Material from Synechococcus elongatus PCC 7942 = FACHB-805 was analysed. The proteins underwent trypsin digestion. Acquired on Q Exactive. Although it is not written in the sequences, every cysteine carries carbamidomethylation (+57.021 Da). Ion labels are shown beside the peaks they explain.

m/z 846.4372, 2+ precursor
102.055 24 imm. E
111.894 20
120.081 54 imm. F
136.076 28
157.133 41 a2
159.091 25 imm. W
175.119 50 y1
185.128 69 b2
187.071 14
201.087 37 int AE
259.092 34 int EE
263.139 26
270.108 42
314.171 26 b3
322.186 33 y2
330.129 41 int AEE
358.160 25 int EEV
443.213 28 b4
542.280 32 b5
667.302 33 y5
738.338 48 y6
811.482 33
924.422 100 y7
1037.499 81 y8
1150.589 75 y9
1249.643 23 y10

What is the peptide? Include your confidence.
  LAEEVILWASEEFR: very high, 99%

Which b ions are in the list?
b2, b3, b4 and b5.

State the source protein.
Argininosuccinate lyase (argH, Q8GIS1), residues 257 to 270 (shared; other genes: 1).

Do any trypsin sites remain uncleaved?
The peptide contains none.

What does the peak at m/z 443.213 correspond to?
m/z 443.213 represents b4, namely the first 4 residues (LAEE), charge 1+.